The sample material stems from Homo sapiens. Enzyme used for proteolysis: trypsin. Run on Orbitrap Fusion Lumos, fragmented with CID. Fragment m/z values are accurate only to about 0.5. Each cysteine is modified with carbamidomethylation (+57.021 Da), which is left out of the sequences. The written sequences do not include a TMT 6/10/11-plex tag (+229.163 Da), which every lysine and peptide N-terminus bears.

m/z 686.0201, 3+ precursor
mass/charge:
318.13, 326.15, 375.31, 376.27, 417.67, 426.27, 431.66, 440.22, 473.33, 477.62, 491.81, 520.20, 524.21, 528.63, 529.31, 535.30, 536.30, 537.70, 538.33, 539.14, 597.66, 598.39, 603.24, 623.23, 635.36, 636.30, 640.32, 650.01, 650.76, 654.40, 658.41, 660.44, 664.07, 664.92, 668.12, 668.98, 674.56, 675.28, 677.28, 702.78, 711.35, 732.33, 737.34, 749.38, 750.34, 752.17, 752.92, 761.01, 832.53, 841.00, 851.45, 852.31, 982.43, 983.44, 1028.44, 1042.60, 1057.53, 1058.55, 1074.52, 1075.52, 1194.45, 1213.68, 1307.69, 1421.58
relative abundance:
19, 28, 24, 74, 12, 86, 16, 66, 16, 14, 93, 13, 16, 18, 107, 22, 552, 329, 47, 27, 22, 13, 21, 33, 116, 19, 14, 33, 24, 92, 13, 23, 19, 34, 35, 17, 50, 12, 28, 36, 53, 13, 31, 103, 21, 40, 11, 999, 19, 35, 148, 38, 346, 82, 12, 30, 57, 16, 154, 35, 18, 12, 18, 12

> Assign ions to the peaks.
- y1+ +K, 376.27
- y2+ +C, 536.30
- y3+ +V, 635.36
- y4+ +N, 749.38
- y4++, 375.31
- y7+ +PDL, 1074.52
- y7++, 537.70
- y8++ +M, 603.24
- y9++ +N, 660.44
- b3+ +MYV, 623.23
- b4+ +N, 737.34
- b5+ +N, 851.45
- b5++, 426.27
- b6+ +M, 982.43
- b6++, 491.81
- b9++ +PDL, 654.40
- b10++ +N, 711.35
- b11++ +V, 761.01
- b12++ +C, 841.00
- y7-NH3+, 1057.53
- y3+ 13C, 636.30
- y4+ 13C, 750.34
- b5+ 13C, 852.31
- b6+ 13C, 983.44
- y7-NH3+ 13C, 1058.55
- y7+ 13C, 1075.52

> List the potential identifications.
MYVNNMPDLNVCK
How sure: almost certain
Alternative assignments: -

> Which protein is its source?
BMP-2-inducible protein kinase (BMP2K, Q9NSY1), residues 81 to 93.

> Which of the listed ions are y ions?
y1, y2, y3, y4, y7, y8 and y9.